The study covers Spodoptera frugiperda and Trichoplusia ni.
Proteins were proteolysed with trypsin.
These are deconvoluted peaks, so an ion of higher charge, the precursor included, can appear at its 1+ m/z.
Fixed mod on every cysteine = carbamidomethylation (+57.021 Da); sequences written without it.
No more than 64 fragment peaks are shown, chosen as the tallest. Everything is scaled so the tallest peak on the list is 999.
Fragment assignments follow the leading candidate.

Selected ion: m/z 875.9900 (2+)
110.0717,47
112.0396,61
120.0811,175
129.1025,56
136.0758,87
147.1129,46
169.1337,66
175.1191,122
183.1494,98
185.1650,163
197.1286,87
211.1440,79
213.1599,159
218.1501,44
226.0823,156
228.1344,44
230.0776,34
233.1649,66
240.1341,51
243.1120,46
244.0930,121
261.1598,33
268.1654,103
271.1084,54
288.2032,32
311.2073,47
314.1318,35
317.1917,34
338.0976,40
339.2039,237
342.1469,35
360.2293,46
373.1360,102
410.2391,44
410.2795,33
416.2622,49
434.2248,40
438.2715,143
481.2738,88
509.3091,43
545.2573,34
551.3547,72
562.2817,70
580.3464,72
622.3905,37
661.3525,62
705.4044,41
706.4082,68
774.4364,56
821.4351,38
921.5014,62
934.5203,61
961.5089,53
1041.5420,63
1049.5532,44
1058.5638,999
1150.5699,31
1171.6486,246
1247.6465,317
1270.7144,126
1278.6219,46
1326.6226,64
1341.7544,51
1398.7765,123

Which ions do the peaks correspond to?
y1 at 175.1191, y3 at 317.1917, y9 at 961.5089, y10 at 1058.5638, y11 at 1171.6486, y12 at 1270.7144, y13 at 1341.7544, y14 at 1398.7765, b3 at 240.1341, b5 at 410.2391, b6 at 481.2738, b7 at 580.3464, y10-NH3 at 1041.5420, internal GAV at 228.1344, internal PLG at 268.1654, internal APLG at 339.2039, internal PLGAV at 438.2715, internal PLGAVL at 551.3547, imm(Y) at 136.0758

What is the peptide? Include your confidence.
AAPLGAVLPPYLAAEAAR
ID confidence: fairly confident, 90%